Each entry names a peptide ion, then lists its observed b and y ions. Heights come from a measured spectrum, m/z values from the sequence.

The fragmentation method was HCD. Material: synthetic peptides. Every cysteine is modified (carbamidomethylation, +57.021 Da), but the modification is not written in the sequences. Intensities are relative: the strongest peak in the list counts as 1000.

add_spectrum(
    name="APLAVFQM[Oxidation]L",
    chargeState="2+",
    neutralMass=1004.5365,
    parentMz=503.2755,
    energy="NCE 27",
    productMz=[132.102, 169.097, 279.137, 282.181, 353.218, 452.287, 554.264, 599.355, 727.414, 874.449],
    height=[880, 510, 900, 520, 430, 650, 280, 560, 1000, 460],
    assignment=["y1", "b2", "y2", "b3", "b4", "b5", "y4", "b6", "b7", "b8"]
)

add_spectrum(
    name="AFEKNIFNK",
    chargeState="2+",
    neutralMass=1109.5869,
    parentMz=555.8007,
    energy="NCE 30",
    productMz=[147.113, 219.113, 261.156, 348.155, 382.227, 408.224, 446.748, 520.282, 521.308, 590.293, 703.377, 763.446, 850.446, 892.489, 1039.557],
    height=[360, 500, 420, 60, 40, 450, 90, 300, 340, 100, 130, 540, 80, 1000, 90],
    assignment=["y1", "b2", "y2", "b3", "y6²⁺", "y3", "y7²⁺", "y8²⁺", "y4", "b5", "b6", "y6", "b7", "y7", "y8"]
)

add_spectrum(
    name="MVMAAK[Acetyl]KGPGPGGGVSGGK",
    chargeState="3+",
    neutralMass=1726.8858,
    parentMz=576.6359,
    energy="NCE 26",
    productMz=[231.116, 348.188, 358.190, 362.157, 433.194, 435.227, 463.738, 527.786, 561.299, 612.838, 618.321, 648.357, 683.875, 715.373, 749.396, 772.395, 798.930, 859.453, 869.448, 926.469, 1054.564],
    height=[250, 20, 40, 50, 20, 20, 10, 80, 10, 170, 10, 320, 500, 40, 1000, 10, 110, 10, 40, 90, 30],
    assignment=["b2", "y4", "y9²⁺", "b3", "b4", "y11²⁺", "y12²⁺", "y13²⁺", "y7", "y14²⁺", "y8", "y15²⁺", "y16²⁺", "y9", "y17²⁺", "y10", "y18²⁺", "b8", "y11", "y12", "y13"]
)

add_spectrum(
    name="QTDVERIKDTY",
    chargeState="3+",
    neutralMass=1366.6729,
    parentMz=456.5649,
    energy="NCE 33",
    productMz=[182.081, 283.129, 398.222, 462.743, 485.769, 512.277, 526.251, 543.283, 569.791, 593.807, 620.314, 639.335, 795.436, 842.437, 924.479, 1023.547],
    height=[1000, 460, 110, 500, 60, 620, 270, 110, 900, 260, 290, 50, 100, 190, 160, 40],
    assignment=["y1", "y2", "y6²⁺", "y7²⁺", "b8²⁺", "y8²⁺", "y4", "b9²⁺", "y9²⁺", "b10²⁺", "y10²⁺", "y5", "y6", "b7", "y7", "y8"]
)

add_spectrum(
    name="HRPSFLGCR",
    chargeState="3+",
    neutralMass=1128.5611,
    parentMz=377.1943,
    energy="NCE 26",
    productMz=[147.587, 175.119, 239.630, 253.131, 294.167, 313.164, 335.150, 369.706, 392.171, 398.217, 418.708, 478.252, 496.758, 505.255, 625.320, 652.324, 739.356, 795.426, 836.408],
    height=[77, 96, 77, 58, 115, 173, 58, 115, 1000, 38, 58, 115, 250, 461, 385, 77, 77, 19, 58],
    assignment=["b2²⁺", "y1", "b4²⁺", "y4²⁺", "b2", "b5²⁺", "y2", "b6²⁺", "y3", "b7²⁺", "y7²⁺", "b4", "y8²⁺", "y4", "b5", "y5", "y6", "b7", "y7"]
)

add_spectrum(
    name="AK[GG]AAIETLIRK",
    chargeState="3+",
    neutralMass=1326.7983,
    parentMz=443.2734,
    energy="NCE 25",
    productMz=[147.113, 208.653, 228.632, 265.195, 303.214, 314.182, 315.719, 349.695, 380.240, 385.219, 400.219, 416.298, 436.782, 456.257, 472.300, 507.819, 529.382, 569.341, 591.354, 628.888, 630.430, 698.383, 759.472, 799.431, 872.556, 943.594, 1014.631],
    height=[50, 10, 20, 90, 60, 110, 310, 30, 120, 90, 40, 440, 130, 270, 130, 1000, 310, 350, 30, 140, 560, 170, 280, 100, 60, 20, 20],
    assignment=["y1", "y3²⁺", "b4²⁺", "y4²⁺", "y2", "b2", "y5²⁺", "b6²⁺", "y6²⁺", "b3", "b7²⁺", "y3", "y7²⁺", "b4", "y8²⁺", "y9²⁺", "y4", "b5", "b10²⁺", "y10²⁺", "y5", "b6", "y6", "b7", "y7", "y8", "y9"]
)

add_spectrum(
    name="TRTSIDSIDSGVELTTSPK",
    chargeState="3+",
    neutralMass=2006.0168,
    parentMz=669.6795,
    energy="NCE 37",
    productMz=[147.113, 244.166, 280.164, 331.198, 381.193, 432.245, 446.236, 533.293, 559.320, 646.377, 674.347, 681.331, 761.379, 775.420, 874.488, 931.509, 989.490, 1018.542, 1076.522, 1133.543, 1232.612, 1361.654],
    height=[280, 580, 70, 360, 90, 220, 130, 340, 200, 370, 880, 40, 1000, 720, 330, 270, 320, 260, 30, 590, 30, 40],
    assignment=["y1", "y2", "b5²⁺", "y3", "b7²⁺", "y4", "b4", "y5", "b5", "y6", "b6", "b13²⁺", "b7", "y7", "y8", "y9", "b9", "y10", "b10", "b11", "b12", "b13"]
)

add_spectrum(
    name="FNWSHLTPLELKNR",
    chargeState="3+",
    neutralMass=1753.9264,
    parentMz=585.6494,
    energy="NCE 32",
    productMz=[175.119, 209.132, 262.119, 265.674, 289.162, 386.737, 417.257, 435.264, 443.714, 448.198, 485.788, 492.240, 530.341, 542.330, 548.782, 610.859, 654.375, 659.383, 672.289, 747.415, 772.468, 785.373, 804.436, 869.520, 886.421, 970.568, 1083.652, 1096.557, 1220.711, 1225.600],
    height=[160, 30, 520, 240, 210, 80, 430, 690, 70, 60, 200, 70, 570, 60, 40, 470, 430, 780, 100, 470, 280, 110, 280, 1000, 290, 440, 220, 60, 40, 60],
    assignment=["y1", "y3²⁺", "b2", "y4²⁺", "y2", "y6²⁺", "y3", "y7²⁺", "b7²⁺", "b3", "y8²⁺", "b8²⁺", "y4", "y9²⁺", "b9²⁺", "y10²⁺", "y11²⁺", "y5", "b5", "y12²⁺", "y6", "b6", "y13²⁺", "y7", "b7", "y8", "y9", "b9", "y10", "b10"]
)